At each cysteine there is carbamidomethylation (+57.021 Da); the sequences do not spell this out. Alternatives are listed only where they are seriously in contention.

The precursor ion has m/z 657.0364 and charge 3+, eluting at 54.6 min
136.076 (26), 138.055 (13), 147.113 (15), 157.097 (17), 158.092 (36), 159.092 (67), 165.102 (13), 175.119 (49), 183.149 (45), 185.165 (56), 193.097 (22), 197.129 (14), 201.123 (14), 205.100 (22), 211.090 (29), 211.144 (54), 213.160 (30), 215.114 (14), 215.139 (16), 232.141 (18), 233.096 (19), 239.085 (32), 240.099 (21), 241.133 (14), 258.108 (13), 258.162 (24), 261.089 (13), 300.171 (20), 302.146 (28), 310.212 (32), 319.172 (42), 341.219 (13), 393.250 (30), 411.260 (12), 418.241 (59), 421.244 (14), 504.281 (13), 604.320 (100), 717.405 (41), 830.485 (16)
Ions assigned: y5 at 604.320; imm W at 159.092; y4 at 418.241; a2 at 185.165; internal PL at 211.144; y1 at 175.119; internal PL-CO at 183.149; y3 at 319.172; y6 at 717.405; y1-NH3 at 158.092; internal PLV at 310.212; b2 at 213.160; y3-NH3 at 302.146; internal TM-CO at 205.100; internal EQ-H2O at 240.099; internal LW at 300.171; internal TM at 233.096; y2 at 232.141; y7 at 830.485; internal VT at 201.123; y2-NH3 at 215.114; b4-NH3 at 421.244; internal ME at 261.089; b3 at 341.219; internal EQ at 258.108; internal PLVT at 411.260
Peptide call: LVQPLVTMEQLLWVSGR - 99%
Modified residues: none; Chemical formula: C90H149N23O24S; Monoisotopic mass: 1968.0867 Da; Precursor error: +0.4 ppm; Share of listed intensity explained: 75%; Bonds covered: 9 of 16; From protein: Sialidase-1 (NEU1, Q99519); Protein positions: 53-69; Taxon: Homo sapiens; Precursor neutral mass: 1968.087 Da

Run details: The analysed material came from Homo sapiens. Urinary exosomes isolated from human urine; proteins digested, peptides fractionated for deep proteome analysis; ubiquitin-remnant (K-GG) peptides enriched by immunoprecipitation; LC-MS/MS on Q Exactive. Sample details: material: urinary exosomes. The spectra were recorded with HCD fragmentation.